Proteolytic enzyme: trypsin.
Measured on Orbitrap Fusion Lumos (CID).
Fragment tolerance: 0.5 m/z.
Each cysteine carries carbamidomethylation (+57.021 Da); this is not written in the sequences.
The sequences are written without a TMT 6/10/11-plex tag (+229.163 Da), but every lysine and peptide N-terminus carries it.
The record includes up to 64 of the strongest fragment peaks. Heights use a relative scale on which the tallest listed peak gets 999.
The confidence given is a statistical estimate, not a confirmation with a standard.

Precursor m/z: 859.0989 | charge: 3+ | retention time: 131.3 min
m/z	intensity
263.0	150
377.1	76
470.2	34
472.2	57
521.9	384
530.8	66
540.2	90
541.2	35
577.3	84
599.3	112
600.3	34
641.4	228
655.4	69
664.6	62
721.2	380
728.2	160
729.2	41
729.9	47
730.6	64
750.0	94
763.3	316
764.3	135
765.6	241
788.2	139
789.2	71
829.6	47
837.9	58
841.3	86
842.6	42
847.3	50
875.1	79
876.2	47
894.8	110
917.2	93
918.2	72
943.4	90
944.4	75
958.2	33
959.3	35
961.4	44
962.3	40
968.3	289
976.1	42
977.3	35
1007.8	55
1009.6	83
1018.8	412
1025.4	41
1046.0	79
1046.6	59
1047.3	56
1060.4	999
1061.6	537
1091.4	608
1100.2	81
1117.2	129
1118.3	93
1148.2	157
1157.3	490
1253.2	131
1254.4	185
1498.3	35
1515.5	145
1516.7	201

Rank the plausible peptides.
YAIGEPTVPSTLAEEFTYNPF (very strong)

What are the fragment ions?
y2: 263.0
y3: 377.1
y4: 540.2
y4 iso1: 541.2
b3: 577.3
y5: 641.4
b12-H2O^2: 721.2
b12^2: 729.9
b5: 763.3
b5 iso1: 764.3
b13^2: 765.6
y6: 788.2
y6 iso1: 789.2
b15^2: 894.8
y7: 917.2
b7-H2O: 943.4
b7: 961.4
b16^2: 968.3
b17-H2O^2: 1009.6
b17^2: 1018.8
b8: 1060.4
b8 iso1: 1061.6
b18^2 or y9-NH3: 1100.2
y9: 1117.2
y9 iso1: 1118.3
b19-H2O^2: 1148.2
b19^2 or b9: 1157.3
y13: 1515.5

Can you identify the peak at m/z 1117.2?
It is y9 at m/z 1117.2: the last 9 residues (AEEFTYNPF), charge 1+.

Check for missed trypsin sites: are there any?
No.

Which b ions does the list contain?
b3, b5, b7, b8, b12, b13, b15, b16 and b17.

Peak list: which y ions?
y2, y3, y4, y5, y6, y7, y9 and y13.